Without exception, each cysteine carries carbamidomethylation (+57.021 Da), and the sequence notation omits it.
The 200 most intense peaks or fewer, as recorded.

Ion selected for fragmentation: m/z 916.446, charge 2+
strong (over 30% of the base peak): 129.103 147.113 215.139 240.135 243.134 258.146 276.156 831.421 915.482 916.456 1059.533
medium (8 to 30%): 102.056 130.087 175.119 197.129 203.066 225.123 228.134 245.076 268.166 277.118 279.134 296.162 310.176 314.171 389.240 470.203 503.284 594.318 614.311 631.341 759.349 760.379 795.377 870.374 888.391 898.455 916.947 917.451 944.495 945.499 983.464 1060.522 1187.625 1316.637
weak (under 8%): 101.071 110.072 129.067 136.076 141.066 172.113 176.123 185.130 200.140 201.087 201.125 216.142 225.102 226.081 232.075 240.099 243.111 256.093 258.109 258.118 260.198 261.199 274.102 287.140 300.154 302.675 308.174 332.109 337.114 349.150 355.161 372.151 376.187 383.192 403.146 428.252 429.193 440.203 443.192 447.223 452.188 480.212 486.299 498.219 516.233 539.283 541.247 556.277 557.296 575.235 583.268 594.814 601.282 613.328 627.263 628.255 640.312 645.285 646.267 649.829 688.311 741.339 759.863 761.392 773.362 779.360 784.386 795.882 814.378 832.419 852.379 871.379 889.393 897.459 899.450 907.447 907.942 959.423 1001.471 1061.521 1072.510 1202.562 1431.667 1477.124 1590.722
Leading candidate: ELASDEKDLAEQNIEK (confident, 99%)
Modified residues: none
Theoretical neutral mass: 1830.8847 Da
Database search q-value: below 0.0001
From protein: Bifunctional purine biosynthesis protein (ad-5, Q7SDI1)
Location: 81-96
Annotated peaks: 101.071 is imm. Q | 102.056 is a1 | 129.103 is y1-H2O | 130.087 is y1-NH3 | 147.113 is y1 | 185.130 is LA internal | 200.140 is NI-CO internal | 201.087 is AE internal | 203.066 is SD internal | 215.139 is a2 | 216.142 is a2 isotope | 225.123 is b2-H2O | 228.134 is NI internal | 240.099 is EQ-H2O internal | 243.111 is QN internal | 243.134 is b2 | 245.076 is DE internal | 256.093 is ASD-H2O internal | 258.109 is EQ internal | 258.146 is y2-H2O | 274.102 is ASD internal | 276.156 is y2 | 296.162 is b3-H2O | 300.154 is DLA internal | 314.171 is b3 | 332.109 is SDE internal | 372.151 is EQN internal | 383.192 is b4-H2O | 389.240 is y3 | 403.146 is ASDE internal | 428.252 is KDLA internal | 443.192 is AEQN internal | 498.219 is b5-H2O | 503.284 is y4 | 516.233 is b5 | 594.318 is y10++ | 594.814 is y10++ isotope | 601.282 is b11++ | 613.328 is y5-H2O | 614.311 is y5-NH3 | 627.263 is b6-H2O | 631.341 is y5 | 645.285 is b6 | 649.829 is y11-H2O++ | 759.863 is y13++ | 760.379 is y6 | 773.362 is b7 | 795.377 is y14++ | 795.882 is y14++ isotope | 814.378 is y7-NH3 | 831.421 is y7 | 832.419 is y7 isotope | 870.374 is b8-H2O | 871.379 is b8-H2O isotope | 888.391 is b8 | 889.393 is b8 isotope | 907.447 is parent-H2O++ | 907.942 is parent-NH3++ | 916.456 is parent++ | 944.495 is y8 | 945.499 is y8 isotope | 983.464 is b9-H2O | 1001.471 is b9 | 1059.533 is y9 | 1072.510 is b10 | 1187.625 is y10

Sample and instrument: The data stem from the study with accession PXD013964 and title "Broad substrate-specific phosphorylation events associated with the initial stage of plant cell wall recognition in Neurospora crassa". Species of origin: Neurospora crassa. Conditions of this sample: strain: FGSC 2489; genotype: wild type; medium: Vogel's salts, pre-grown on 2% sucrose; treatment: cellobiose; dose: 0.5%; time: 2 minute. Proteins were digested with trypsin. Acquisition instrument: Q Exactive.